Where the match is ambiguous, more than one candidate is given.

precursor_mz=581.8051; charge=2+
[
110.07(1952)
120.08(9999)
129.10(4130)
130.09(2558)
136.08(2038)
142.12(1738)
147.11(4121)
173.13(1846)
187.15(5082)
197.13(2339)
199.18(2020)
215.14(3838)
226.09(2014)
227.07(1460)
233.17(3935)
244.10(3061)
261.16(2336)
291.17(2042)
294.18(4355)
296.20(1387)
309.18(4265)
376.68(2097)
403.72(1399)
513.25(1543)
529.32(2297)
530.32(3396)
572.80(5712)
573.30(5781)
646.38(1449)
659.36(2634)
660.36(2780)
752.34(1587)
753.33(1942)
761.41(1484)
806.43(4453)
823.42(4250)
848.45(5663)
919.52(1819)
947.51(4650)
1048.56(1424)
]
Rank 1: QDIFEHVFK
Probability: 99%
PTMs: none
Molecular formula: C55H79N13O15
Error: +11.8 ppm
Intensity explained: 59%
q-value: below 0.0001
Order not shown by the fragments: Q1-D2, H6-V7
Annotated peaks: 147.11 [y1], 294.18 [y2], 530.32 [y4], 659.36 [y5], 806.43 [y6], 403.72 [y6^2], 919.52 [y7], 244.10 [b2], 129.10 [y1-H2O], 130.09 [y1-NH3], 226.09 [b2-H2O], 227.07 [b2-NH3], 752.34 [b6-H2O], 753.33 [b6-NH3], 376.68 [b6-H2O^2], 572.80 [precursor-H2O^2], 573.30 [precursor-NH3^2], 233.17 [internal IF-CO], 261.16 [internal IF], 513.25 [internal FEHV], 110.07 [H immonium], 120.08 [F immonium]
Likely co-fragmented peptide: LTVSDLELSGK, 2+, precursor 581.33. Ions: 215.14 [b2], 291.17 [y3], 646.38 [y6], 761.41 [y7], 848.45 [y8], 947.51 [y9], 1048.56 [y10]

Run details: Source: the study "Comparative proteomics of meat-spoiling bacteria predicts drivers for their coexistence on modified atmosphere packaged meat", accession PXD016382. Sample conditions: material: bacterial cells; medium: meat simulation medium; time: exponential growth phase. Digestion: trypsin. The fragmentation method was HCD, and the measurements were made on Q Exactive HF-X.